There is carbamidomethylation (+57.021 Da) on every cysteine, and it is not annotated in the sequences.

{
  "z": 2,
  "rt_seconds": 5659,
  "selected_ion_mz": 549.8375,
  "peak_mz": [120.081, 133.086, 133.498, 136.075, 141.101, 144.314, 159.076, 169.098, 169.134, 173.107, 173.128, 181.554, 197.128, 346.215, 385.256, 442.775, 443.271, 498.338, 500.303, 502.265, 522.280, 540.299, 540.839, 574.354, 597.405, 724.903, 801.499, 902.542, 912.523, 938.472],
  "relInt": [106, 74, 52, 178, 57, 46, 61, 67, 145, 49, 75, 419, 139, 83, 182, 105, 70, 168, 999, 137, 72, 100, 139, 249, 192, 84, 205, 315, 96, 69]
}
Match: VPTGFVLPIR (99%)
PTMs: none | Molecular formula: C53H87N13O12 | Precursor error: +0.7 ppm | Matched intensity: 58% | Cleavages seen: 6 of 9 | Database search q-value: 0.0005 | Protein's organism: Mus musculus | Measured neutral mass: 1097.660 Da | Specificity: one end was not made by the enzyme | Residues the ladder does not order: G4-F5, P8-R10
Ion assignments: 120.081 Imm-F, 159.076 internal TG, 169.134 a2, 197.128 b2, 385.256 y3, 442.775 y8-18^2, 498.338 y4, 500.303 y9^2, 502.265 b5, 597.405 y5, 801.499 y7, 902.542 y8

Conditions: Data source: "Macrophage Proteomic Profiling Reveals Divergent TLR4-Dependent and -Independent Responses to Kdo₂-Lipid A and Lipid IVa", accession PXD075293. Sample species: Mus musculus. Conditions of this sample: strain: immortalized bone-marrow-derived macrophages (iBMDM); material: cells; genotype: wild type; treatment: Pam3CSK4 priming then transfected Kdo2-lipid A (double stimulation); time: 6 h priming then 24 h transfection. Digested with trypsin. The instrument was LTQ Orbitrap Elite, and the fragmentation method was HCD.